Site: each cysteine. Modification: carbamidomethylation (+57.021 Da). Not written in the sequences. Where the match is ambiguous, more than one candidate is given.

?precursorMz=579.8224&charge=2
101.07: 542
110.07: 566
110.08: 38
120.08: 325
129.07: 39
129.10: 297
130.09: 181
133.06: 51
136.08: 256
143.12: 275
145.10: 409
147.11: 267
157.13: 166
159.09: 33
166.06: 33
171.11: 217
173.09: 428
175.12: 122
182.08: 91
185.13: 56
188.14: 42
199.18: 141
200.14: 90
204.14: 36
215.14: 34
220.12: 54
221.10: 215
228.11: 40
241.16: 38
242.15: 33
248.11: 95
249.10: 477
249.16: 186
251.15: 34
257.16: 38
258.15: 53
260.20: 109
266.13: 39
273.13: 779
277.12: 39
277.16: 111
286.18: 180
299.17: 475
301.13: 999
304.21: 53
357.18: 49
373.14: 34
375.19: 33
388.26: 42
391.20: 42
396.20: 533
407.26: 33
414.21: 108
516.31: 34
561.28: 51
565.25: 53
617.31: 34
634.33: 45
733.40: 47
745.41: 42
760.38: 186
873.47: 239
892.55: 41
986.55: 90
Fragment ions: 147.11 is y1 +K; 388.26 is y3 +LQ; 516.31 is y4 +Q; 760.38 is y6 +ED; 873.47 is y7 +L; 986.55 is y8 +I; 173.09 is b2 +TA; 286.18 is b3 +I; 129.10 is y1-H2O; 130.09 is y1-NH3; 257.16 is y2-H2O; 258.15 is y2-NH3; 145.10 is a2; 357.18 is internal DQL; 373.14 is internal EDQ; 101.07 is immonium Q
Best candidate: TAILEDQLQK
Conf.: 0.99
Cleavages seen: 6 of 9
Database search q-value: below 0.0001
Protein match: Utrophin (UTRN, P46939)
Position in protein: 496-505
Organism: Homo sapiens
Measured neutral mass: 1157.630 Da
Specificity: one end was not made by the enzyme

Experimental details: The biological material was derived from Homo sapiens. Sample conditions: material: brain microvessels; extract: tryptic peptides (FASP). The peptides result from digestion with trypsin. MS instrument: Q Exactive HF | fragmentation: HCD.